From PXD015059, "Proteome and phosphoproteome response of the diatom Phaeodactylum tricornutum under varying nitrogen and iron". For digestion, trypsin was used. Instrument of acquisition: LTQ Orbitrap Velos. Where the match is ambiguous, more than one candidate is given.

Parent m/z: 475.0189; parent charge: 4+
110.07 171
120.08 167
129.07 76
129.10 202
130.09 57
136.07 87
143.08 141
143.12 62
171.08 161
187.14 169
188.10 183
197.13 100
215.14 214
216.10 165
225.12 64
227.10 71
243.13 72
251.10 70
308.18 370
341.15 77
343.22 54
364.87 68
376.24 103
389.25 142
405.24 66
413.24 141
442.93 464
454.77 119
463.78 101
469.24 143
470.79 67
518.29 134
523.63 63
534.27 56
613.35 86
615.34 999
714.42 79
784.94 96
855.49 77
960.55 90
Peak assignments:
- y3 +NKK, 389.25
- y4 +E, 518.29
- y5 +P, 615.34
- y5 2+, 308.18
- y6 +V, 714.42
- y8 +FV, 960.55
- y10 2+ +HK, 613.35
- y13 2+ +EIT, 784.94
- y13 3+, 523.63
- b2 +NT, 216.10
- y1-H2O, 129.10
- y1-NH3, 130.09
- a2, 188.10
- internal-TL-CO, 187.14
- internal-VP, 197.13
- internal-TL, 215.14
- internal-PE, 227.10
- internal-PEN, 341.15
- internal-PENK, 469.24
- H immonium, 110.07
- F immonium, 120.08
Likeliest peptide: NTLEITHKFVVPENKK
Estimated confidence: secure
Other possibilities: none
PTMs: none
Elemental formula: C86H141N23O25
Explained intensity: 65%
Bond coverage: 8 of 15
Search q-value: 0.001
Observed mass: 1896.046 Da
Stretches of unproven order: N1-T2, E4-T6, H7-K8, F9-V10, N14-K16